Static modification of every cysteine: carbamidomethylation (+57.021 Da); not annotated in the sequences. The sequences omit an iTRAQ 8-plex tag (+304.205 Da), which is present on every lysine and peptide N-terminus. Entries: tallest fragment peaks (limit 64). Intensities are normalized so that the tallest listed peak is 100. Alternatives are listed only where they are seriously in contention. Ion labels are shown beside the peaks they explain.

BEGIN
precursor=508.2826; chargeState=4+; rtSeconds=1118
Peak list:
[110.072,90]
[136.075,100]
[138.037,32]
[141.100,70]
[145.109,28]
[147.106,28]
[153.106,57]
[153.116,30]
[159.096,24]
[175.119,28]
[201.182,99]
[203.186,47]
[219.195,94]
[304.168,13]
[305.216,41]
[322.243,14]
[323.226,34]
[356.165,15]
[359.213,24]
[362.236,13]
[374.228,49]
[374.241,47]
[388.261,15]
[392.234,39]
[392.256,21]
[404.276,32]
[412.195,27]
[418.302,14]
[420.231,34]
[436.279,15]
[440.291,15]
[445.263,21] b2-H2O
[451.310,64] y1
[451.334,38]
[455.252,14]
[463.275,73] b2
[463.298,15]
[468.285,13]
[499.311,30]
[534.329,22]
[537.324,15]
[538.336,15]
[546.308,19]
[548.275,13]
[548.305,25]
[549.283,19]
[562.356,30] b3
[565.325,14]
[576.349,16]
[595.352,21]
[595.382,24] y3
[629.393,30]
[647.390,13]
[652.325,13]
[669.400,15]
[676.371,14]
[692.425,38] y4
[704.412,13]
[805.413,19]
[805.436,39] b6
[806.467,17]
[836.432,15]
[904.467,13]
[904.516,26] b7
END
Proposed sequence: SAVGGEVFSVTPSGK (0.99)
PTMs: only the fixed ones
Elemental formula: C76[13C]14H148N22[15N]2O28
Theoretical neutral mass: 2029.1305 Da
Mass error: -14.4 ppm
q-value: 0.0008
Source protein: 5'-nucleotidase domain-containing protein (Ahy_A01g000554, A0A445EKR7)
Position in protein: 66-80
Species: Arachis hypogaea
Neutral mass: 2029.101 Da
Order taken from the database: S1-A2, G4-E6, F8-T11, S13-G14

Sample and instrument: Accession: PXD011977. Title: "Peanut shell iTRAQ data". The sample analysed here came from Arachis hypogaea. Experimental condition: run type: fraction series; material: shell; extract: high-pH reversed-phase peptide fraction; itraq channels: mixed treatment conditions. Proteins were proteolysed with trypsin. Acquisition instrument: TripleTOF 5600.